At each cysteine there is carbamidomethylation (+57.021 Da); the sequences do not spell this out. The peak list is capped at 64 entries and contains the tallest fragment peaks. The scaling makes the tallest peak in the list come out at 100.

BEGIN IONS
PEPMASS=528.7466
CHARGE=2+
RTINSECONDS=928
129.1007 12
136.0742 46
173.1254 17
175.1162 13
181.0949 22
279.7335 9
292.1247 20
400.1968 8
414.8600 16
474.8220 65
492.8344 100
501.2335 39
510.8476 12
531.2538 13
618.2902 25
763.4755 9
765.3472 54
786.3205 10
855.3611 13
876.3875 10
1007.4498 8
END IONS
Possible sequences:
1. YQFSGGGGGAR, good
Formula: C45H65N15O15
Monoisotopic mass: 1055.4785 Da
Matched intensity: 26%
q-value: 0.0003
Observed mass: 1055.479 Da
Stretches of unproven order: Y1-Q2, G5-A10
Labelled peaks:
* 136.0742 = imm. Y
* 175.1162 = y1+
* 292.1247 = b2+
* 400.1968 = y5-NH3+
* 531.2538 = y7+
* 618.2902 = y8+
* 876.3875 = y10-NH3+

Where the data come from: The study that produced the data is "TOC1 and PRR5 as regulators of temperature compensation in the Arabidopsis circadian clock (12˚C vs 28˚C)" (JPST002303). The sample was prepared from Arabidopsis thaliana. The proteins had been digested by trypsin. Fragment spectra were generated by HCD and measured on Orbitrap Exploris 480.